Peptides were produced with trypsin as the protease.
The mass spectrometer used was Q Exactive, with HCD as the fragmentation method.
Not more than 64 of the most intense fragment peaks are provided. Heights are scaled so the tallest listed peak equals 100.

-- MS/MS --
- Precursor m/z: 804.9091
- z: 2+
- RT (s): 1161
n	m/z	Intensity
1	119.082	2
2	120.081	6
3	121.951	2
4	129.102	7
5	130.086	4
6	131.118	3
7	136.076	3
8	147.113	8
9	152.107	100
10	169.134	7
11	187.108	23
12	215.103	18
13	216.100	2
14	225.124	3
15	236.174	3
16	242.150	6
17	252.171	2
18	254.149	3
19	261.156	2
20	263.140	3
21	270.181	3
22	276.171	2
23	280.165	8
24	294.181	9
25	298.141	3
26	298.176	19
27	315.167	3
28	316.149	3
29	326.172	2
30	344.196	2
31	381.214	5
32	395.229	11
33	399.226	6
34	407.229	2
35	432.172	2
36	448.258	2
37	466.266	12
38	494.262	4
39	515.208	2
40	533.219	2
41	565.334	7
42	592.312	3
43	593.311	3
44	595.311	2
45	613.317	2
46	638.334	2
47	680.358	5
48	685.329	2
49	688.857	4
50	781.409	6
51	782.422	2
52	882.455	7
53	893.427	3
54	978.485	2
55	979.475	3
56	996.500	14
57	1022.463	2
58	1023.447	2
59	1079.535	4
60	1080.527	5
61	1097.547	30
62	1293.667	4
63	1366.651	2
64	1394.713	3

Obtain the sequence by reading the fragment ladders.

In neutral form, the 2+ precursor at m/z 804.9091 has a mass of 1607.804 Da.

Stepping through the y ions from the C-terminus, beginning from water plus a proton (19.018):
y1 147.113: +128.095 = K
y2 294.181: +147.068 = F
y3 395.229: +101.048 = T
y4 466.266: +71.037 = A
y5 565.334: +99.068 = V
y6 680.358: +115.024 = D
y7 781.409: +101.051 = T
y8 882.455: +101.046 = T
y9 996.500: +114.045 = N
y10 1097.547: +101.047 = T
y(n) 1293.667: +196.120 = perhaps P + V (order unknown)
y(n) 1394.713: +101.046 = T
From the last y ion to the whole peptide (MH+): 214.10 = perhaps D + V (order unknown)

Stepping through the b ions from the N-terminus, beginning from a proton (1.007):
b2 215.103: +214.096 = perhaps D + V (order unknown)
b3 316.149: +101.046 = T
b(n) 613.317: +297.168 = a gap, left open

Together the steps give (214.096 Da)T(196.120 Da)TNTTDVATFK, with each open stretch written as its mass.

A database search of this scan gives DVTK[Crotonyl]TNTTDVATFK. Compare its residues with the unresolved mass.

- DV: calculated 214.095, observed 214.096
- K[Crotonyl]: calculated 196.121, observed 196.120
Peptide mass: 1607.804 Da (calculated).

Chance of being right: 99%
What each peak is:
  120.081 F immonium
  129.102 y1-H2O
  130.086 y1-NH3
  147.113 y1
  187.108 a2
  215.103 b2
  216.100 int. TN
  270.181 int. TK[Crotonyl]-CO
  276.171 y2-H2O
  280.165 int. TK[Crotonyl]-H2O
  294.181 y2
  298.141 b3-H2O
  298.176 int. TK[Crotonyl]
  316.149 b3
  381.214 int. TK[Crotonyl]T-H2O
  395.229 y3
  399.226 int. TK[Crotonyl]T
  432.172 int. NTTD
  448.258 y4-H2O
  466.266 y4
  494.262 b4-H2O
  565.334 y5
  595.311 b5-H2O
  613.317 b5
  638.334 y11-H2O++
  680.358 y6
  688.857 y12-H2O++
  781.409 y7
  882.455 y8
  978.485 y9-H2O
  979.475 y9-NH3
  996.500 y9
  1079.535 y10-H2O
  1080.527 y10-NH3
  1097.547 y10
  1293.667 y11
  1394.713 y12